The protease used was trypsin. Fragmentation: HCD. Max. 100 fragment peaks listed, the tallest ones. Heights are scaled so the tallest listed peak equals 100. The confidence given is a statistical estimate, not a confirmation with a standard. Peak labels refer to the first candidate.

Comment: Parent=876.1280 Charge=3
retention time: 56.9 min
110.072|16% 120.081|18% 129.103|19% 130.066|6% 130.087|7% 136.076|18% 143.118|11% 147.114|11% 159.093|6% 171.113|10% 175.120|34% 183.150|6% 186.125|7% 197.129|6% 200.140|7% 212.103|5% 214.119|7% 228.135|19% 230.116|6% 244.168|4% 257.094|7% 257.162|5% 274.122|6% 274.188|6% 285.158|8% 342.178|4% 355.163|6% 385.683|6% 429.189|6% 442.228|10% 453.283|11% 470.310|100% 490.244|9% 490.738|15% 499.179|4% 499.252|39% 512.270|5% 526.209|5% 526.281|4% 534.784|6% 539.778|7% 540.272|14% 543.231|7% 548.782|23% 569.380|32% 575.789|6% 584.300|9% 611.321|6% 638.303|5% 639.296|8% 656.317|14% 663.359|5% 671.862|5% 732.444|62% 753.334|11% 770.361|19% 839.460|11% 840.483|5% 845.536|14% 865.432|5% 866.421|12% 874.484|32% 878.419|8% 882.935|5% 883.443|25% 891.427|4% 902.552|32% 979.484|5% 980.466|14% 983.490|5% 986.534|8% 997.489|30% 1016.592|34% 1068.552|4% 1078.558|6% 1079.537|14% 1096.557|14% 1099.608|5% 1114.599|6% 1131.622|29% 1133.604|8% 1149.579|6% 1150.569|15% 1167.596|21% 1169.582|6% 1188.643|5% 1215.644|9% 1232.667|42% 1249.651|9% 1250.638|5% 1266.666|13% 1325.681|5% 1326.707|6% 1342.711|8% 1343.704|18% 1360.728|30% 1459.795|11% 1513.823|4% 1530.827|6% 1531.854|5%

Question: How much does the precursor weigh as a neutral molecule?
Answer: The m/z less the proton mass (1.00728), all multiplied by 3, is 2625.362 Da.

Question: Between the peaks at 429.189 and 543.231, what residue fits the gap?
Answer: Observed difference: 114.042. Matching residue: asparagine (N). Residue mass: 114.043.

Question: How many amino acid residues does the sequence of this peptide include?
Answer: 23 residues.

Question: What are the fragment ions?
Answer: y1 +R 175.12 | y2 +V 274.19 | y4 +PV 470.31 | y5 +V 569.38 | y6 +Y 732.44 | y7 +L 845.54 | y8 +G 902.55 | y9 +N 1016.59 | y10 +D 1131.62 | y11 +T 1232.67 | y12 +Q 1360.73 | y13 +V 1459.80 | y14 +A 1530.83 | y20(2+) 1099.61 | b3 +QYH 429.19 | b4 +N 543.23 | b5 +I 656.32 | b6 +N 770.36 | b6(2+) 385.68 | b7 +I 883.44 | b7(2+) 442.23 | b8 +N 997.49 | b8(2+) 499.25 | b9 +V 1096.56 | b9(2+) 548.78 | b10 +A 1167.60 | b10(2+) 584.30 | b11 +V 1266.67 | b16(2+) 891.43 | y2-17 257.16 | y4-17 453.28 | y10-17 1114.60 | y11-17 1215.64 | y12-18 1342.71 | y12-17 1343.70 | y12-18(2+) 671.86 | y14-17 1513.82 | b2-18 274.12 | b4-17 526.21 | b5-18 638.30 | b5-17 639.30 | b6-17 753.33 | b7-18 865.43 | b7-17 866.42 | b8-18 979.48 | b8-17 980.47 | b8-18(2+) 490.24 | b8-17(2+) 490.74 | b9-18 1078.56 | b9-17 1079.54 | b9-18(2+) 539.78 | b9-17(2+) 540.27 | b10-18 1149.58 | b10-17 1150.57 | b10-17(2+) 575.79 | internal VA-28 143.12 | internal VA 171.11 | internal NV-28 186.13 | internal VP 197.13 | internal NI-28 200.14 | internal QT-18 212.10 | internal NV 214.12 | internal NI 228.14 | internal QT 230.12 | internal NVA 285.16 | internal NIN 342.18 | imm. H 110.07 | imm. Y 136.08

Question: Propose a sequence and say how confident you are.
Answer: QYHNININVAVQTDNGLYVPVVR
Confidence: 99%

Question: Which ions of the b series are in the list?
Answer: b3, b4, b5, b6, b7, b8, b9, b10, b11 and b16.

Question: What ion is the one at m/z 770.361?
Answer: That's b6 at m/z 770.361, in other words the first 6 residues (QYHNIN), charge 1+.